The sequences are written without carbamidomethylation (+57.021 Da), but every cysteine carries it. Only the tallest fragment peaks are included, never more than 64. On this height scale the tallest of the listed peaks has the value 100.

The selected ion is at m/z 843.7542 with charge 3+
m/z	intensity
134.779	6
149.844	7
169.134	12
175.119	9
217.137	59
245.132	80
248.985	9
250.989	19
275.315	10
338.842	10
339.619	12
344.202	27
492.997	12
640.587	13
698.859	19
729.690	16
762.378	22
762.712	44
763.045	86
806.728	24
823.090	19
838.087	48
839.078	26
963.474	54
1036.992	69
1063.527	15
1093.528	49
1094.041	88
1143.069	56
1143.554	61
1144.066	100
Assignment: IMVLM[Oxidation]NSAFLHLGQNNFAEAHR
Confidence: weak
Alternatives: -
Fragment annotation:
  763.045 y20^3+2i
  245.132 b2
  1036.992 y18^2
  217.137 a2
  1143.069 y20^2
  963.474 y17^2
  1093.528 y19^2
  838.087 prec-NH3^3
  762.712 y20^3+i
  344.202 b3
  762.378 y20^3
  175.119 y1

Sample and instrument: Species: Homo sapiens. The proteins underwent trypsin digestion. Fragmentation method: HCD.